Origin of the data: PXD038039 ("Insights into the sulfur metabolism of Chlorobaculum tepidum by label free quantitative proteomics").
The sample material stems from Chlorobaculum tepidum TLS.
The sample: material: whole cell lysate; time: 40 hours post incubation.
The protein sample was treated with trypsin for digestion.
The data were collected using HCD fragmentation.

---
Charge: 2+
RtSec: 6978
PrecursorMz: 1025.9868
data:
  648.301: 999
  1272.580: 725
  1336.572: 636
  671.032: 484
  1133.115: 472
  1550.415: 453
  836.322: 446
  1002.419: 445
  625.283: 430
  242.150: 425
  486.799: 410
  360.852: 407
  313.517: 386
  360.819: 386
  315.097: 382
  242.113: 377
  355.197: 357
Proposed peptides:
1) ATSIQLTPEM[Oxidation]LSDPDAMSK (confidence 0.60)
Peak labels:
y6	648.301
y12	1336.572
y12-CH4SO	1272.580
b3-H2O	242.113
b4-H2O	355.197